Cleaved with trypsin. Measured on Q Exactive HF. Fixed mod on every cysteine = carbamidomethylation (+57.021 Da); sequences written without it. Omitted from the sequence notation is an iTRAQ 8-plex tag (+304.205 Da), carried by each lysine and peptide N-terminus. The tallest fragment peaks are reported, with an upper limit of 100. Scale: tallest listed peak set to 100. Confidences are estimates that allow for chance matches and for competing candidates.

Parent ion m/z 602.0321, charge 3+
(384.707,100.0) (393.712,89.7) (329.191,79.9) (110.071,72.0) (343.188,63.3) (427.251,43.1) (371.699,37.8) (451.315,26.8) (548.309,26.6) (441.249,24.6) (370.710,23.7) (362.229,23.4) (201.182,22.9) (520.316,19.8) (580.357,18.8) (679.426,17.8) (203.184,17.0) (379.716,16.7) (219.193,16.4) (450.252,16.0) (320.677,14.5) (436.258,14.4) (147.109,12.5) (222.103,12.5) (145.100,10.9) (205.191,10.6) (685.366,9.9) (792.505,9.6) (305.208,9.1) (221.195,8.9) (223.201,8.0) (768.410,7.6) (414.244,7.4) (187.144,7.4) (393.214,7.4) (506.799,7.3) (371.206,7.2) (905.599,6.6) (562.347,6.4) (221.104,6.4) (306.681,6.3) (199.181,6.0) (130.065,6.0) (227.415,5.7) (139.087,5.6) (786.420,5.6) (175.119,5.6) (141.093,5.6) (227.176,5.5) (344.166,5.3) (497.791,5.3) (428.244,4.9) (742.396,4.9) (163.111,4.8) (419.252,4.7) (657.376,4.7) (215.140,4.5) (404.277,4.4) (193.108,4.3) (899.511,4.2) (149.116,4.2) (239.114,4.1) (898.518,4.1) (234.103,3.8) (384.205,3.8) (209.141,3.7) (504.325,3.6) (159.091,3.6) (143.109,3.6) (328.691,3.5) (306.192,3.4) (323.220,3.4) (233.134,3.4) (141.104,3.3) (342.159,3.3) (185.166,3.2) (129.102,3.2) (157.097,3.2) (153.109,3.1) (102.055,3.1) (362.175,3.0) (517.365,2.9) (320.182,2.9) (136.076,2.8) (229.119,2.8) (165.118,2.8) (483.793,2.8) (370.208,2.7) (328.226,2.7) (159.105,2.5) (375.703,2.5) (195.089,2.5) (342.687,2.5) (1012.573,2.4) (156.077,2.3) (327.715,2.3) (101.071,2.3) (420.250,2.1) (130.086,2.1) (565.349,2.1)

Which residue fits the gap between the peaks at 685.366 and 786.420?
The match is threonine (T): gap 101.054, residue mass 101.048.

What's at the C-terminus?
Lysine [K].

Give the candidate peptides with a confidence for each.
GWHTILIVEK 0.99

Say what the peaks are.
102.055 E immonium
110.071 H immonium
159.091 W immonium
199.181 IL-CO internal
221.104 HT-H2O internal
227.176 IL internal
229.119 VE internal
239.114 HT internal
305.208 cleaved tag
343.188 b3^2
362.229 b1
384.707 b4-H2O^2
393.712 b4^2
441.249 b5-H2O^2
450.252 b5^2
451.315 y1
497.791 b6-H2O^2
506.799 b6^2
520.316 a2
548.309 b2
562.347 y2-H2O
580.357 y2
657.376 a3
679.426 y3
685.366 b3
768.410 b4-H2O
786.420 b4
792.505 y4
899.511 b5
905.599 y5
1012.573 b6

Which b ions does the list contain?
b1, b2, b3, b4, b5 and b6.

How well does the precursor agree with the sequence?
theoretical_mz=602.0362; error=-6.8 ppm.

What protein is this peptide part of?
Serine/threonine-protein kinase Nek9 (NEK9, A0A452FPB7), residues 717 to 726 (not unique: other genes encoding it, 2).

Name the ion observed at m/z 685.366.
The ion at m/z 685.366 is b3, corresponding to the first 3 residues (GWH), charge 1+.